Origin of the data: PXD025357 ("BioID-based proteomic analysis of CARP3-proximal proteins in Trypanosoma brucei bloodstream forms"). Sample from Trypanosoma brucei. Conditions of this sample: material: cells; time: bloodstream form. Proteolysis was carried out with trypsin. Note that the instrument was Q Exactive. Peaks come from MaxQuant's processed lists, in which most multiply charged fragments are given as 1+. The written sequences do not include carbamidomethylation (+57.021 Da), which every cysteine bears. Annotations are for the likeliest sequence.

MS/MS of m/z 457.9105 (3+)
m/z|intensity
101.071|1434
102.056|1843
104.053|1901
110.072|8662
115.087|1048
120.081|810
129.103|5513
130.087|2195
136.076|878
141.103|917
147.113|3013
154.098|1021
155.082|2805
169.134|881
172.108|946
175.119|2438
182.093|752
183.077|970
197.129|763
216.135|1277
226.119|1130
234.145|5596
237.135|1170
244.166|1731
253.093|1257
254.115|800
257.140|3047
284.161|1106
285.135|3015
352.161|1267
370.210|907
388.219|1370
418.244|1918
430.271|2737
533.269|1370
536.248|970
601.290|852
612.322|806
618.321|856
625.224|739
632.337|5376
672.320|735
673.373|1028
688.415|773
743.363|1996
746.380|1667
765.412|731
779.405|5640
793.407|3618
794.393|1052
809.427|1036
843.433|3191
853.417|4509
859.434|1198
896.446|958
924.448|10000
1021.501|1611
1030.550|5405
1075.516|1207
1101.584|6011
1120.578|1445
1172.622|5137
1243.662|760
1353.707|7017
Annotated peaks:
- a1, 101.071
- imm. M, 104.053
- y1-18, 129.103
- y1-17, 130.087
- y1, 147.113
- internal PV-28, 169.134
- a2, 172.108
- b2-18, 182.093
- b2-17, 183.077
- internal PV, 197.129
- y2-18, 216.135
- y2, 234.145
- b3-17, 254.115
- internal PVS, 284.161
- y4, 430.271
- y6, 632.337
- y8, 746.380
- b10-18, 793.407
- b10-17, 794.393
- b11-18, 924.448
- b12-18, 1021.501
- y11, 1030.550
- y12, 1101.584
- b13-18, 1120.578
- y13, 1172.622
- y14, 1243.662
Interpretation: QAAAGR[Methyl]GGGAMPVSK
Confidence: leaning
Observed mass: 1370.710 Da